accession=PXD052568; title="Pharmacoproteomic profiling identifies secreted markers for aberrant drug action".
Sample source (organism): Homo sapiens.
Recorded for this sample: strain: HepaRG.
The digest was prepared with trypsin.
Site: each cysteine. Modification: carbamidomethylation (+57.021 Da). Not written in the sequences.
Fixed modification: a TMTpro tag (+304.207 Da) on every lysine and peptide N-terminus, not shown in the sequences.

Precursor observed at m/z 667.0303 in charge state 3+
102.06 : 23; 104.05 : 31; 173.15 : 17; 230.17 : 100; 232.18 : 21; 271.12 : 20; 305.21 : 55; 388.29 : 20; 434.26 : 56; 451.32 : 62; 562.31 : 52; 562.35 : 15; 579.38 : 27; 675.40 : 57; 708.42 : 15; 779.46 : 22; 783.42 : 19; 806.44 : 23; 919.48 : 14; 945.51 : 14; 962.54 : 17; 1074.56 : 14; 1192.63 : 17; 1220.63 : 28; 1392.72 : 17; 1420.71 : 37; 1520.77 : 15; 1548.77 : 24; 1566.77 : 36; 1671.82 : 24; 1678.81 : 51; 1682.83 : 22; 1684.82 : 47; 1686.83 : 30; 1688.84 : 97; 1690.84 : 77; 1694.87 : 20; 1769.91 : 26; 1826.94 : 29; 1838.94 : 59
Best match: EQLMREEAEQK - confident
Modified residues: only the fixed ones
Molecular formula: C72[13C]14H145N19[15N]4O28S
Mass error: -0.5 ppm
Explained intensity: 48%
Bonds covered: 9 of 10
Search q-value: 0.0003
From protein: Caprin-1 (CAPRIN1, Q14444)
Observed mass: 1998.069 Da
Ions assigned:
y1 451.32
b3 675.40
b1 434.26
tag ion 305.21
b2 562.31
b9 1420.71
M immonium 104.05
b7 1220.63
y2 579.38
b10 1548.77
b4 806.44
E immonium 102.06
y4 779.46
y10++ 783.42
a9 1392.72
a7 1192.63
b5 962.54
a10 1520.77
y3 708.42
y2-NH3 562.35
b5-NH3 945.51
b6-NH3 1074.56